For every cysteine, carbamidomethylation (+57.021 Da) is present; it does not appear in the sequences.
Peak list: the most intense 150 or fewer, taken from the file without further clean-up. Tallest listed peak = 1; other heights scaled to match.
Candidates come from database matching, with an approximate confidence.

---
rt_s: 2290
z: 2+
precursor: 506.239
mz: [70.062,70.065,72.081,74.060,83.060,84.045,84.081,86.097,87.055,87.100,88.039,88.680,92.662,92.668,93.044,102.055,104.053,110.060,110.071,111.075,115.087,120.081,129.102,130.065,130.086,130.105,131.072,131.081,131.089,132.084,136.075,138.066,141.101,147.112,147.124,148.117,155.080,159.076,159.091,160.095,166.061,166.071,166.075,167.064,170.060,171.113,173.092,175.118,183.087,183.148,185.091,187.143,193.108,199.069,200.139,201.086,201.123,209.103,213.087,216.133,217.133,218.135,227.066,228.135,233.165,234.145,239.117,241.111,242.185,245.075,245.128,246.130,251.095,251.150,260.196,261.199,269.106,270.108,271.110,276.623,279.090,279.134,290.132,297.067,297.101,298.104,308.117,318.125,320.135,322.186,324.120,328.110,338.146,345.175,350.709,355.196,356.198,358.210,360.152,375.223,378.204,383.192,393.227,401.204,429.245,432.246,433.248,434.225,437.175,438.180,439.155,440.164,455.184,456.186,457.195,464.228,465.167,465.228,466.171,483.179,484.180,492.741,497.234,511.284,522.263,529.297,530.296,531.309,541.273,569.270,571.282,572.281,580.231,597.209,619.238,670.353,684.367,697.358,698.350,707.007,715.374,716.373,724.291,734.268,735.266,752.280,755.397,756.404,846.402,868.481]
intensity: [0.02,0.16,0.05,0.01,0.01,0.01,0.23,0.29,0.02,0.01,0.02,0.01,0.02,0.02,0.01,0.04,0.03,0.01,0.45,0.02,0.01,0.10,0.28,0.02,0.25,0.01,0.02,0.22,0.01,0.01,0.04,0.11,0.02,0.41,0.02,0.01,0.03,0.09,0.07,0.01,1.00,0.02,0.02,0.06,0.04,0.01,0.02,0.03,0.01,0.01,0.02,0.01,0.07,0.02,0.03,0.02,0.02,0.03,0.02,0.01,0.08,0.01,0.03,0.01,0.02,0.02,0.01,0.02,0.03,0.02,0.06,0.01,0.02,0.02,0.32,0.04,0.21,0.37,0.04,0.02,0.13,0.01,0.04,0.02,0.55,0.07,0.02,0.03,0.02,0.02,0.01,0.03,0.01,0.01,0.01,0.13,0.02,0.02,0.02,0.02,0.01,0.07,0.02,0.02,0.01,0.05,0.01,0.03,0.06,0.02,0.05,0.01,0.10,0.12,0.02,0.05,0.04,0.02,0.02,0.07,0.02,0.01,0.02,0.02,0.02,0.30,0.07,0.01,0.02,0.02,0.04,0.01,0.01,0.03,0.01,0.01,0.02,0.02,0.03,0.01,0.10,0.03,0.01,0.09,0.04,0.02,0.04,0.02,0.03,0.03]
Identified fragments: 70.065 [immonium P], 84.081 [immonium K-NH3], 86.097 [immonium L/I], 87.100 [immonium L/I 13C], 88.039 [immonium D], 104.053 [immonium M], 110.071 [immonium H], 111.075 [immonium H 13C], 129.102 [y1-H2O], 130.086 [y1-NH3], 130.105 [y1-H2O 13C], 138.066 [a1], 147.112 [y1], 148.117 [y1 13C], 155.080 [int. PG], 159.091 [immonium W], 160.095 [immonium W 13C], 166.061 [b1], 167.064 [b1 13C], 242.185 [y2-H2O], 260.196 [y2], 261.199 [y2 13C], 269.106 [a2], 270.108 [int. PGD], 271.110 [int. PGD 13C], 279.090 [b2-H2O], 290.132 [int. MW-CO], 297.101 [b2], 298.104 [b2 13C], 318.125 [int. MW], 375.223 [y3], 383.192 [int. PGDI], 432.246 [y4], 433.248 [y4 13C], 455.184 [a3], 456.186 [int. WPGD], 465.167 [b3-H2O], 466.171 [b3-H2O 13C], 483.179 [b3], 484.180 [b3 13C], 497.234 [parent-H2O^2], 511.284 [y5-H2O], 529.297 [y5], 530.296 [y5 13C], 580.231 [b4], 619.238 [b5-H2O], 697.358 [y6-H2O], 698.350 [y6-NH3], 715.374 [y6], 716.373 [y6 13C], 734.268 [b6-H2O], 735.266 [b6-H2O 13C], 752.280 [b6]
Top hit: [+27.9949]-HMWPGDIK, probability 0.85
Chemical formula: C46H66N12O12S; Monoisotopic mass: 1010.4644 Da; Matched intensity: 72%; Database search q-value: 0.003; Order not shown by the fragments: none

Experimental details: Sampled organism(s): Homo sapiens. The sample: material: saliva. Enzymatic digestion was performed using trypsin. Run on Q Exactive, fragmented with HCD.